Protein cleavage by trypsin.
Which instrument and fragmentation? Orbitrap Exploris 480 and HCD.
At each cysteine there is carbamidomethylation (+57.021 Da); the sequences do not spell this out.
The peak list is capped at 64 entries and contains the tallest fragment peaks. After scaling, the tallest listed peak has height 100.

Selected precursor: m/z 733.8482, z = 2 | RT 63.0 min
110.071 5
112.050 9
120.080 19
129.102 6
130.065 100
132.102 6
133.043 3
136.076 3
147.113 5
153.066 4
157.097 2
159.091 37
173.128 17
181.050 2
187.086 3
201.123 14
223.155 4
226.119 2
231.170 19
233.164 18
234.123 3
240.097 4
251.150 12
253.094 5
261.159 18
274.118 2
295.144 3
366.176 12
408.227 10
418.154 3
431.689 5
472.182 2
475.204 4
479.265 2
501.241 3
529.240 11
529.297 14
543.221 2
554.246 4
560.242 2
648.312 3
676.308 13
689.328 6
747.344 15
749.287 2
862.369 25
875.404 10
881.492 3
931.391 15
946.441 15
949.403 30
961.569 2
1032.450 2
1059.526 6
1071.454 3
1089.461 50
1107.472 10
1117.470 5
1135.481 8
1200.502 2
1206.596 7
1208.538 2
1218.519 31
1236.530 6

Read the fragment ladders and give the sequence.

Precursor m/z 733.8482 at 2+ works out to 1465.682 Da neutral mass.

b ions in order from the N-terminus, measured from a proton (1.007):
b2 251.150: +250.143 = a gap that may be H + L/I (this step gives no order)
b3 366.176: +115.026 = D
b4 529.240: +163.064 = Y
b5 676.308: +147.068 = F
b6 747.344: +71.036 = A
b7 862.369: +115.025 = D
b8 949.403: +87.034 = S
b9 1135.481: +186.078 = W
b10 1236.530: +101.049 = T
Last b ion to whole peptide (MH+, less water): 212.15 = a gap that may be L/I + V (this step gives no order)

Together the steps give [250.143]DYFADSWT[212.15], with each open stretch written as its mass.

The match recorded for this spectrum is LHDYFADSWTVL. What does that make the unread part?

250.143 Da is LH, whose residues add up to 250.143.
212.15 Da is VL, whose residues add up to 212.152.
Calculated mass 1465.688 Da; observed 1465.682 Da.

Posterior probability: 0.99
Marked peaks: 159.091 (Imm-W), 1218.519 (b10-H2O), 949.403 (b8), 862.369 (b7), 120.080 (Imm-F), 231.170 (y2), 173.128 (internal-TV-CO), 747.344 (b6), 931.391 (b8-H2O), 201.123 (internal-TV), 676.308 (b5), 251.150 (b2), 366.176 (b3), 529.240 (b4), 1135.481 (b9), 1236.530 (b10), 132.102 (y1), 110.071 (Imm-H), 1117.470 (b9-H2O), 253.094 (internal-HD), 431.689 (b7(2+)), 223.155 (a2), 475.204 (b8(2+)), 136.076 (Imm-Y), 501.241 (a4), 648.312 (a5), 274.118 (internal-SW), 1208.538 (a10)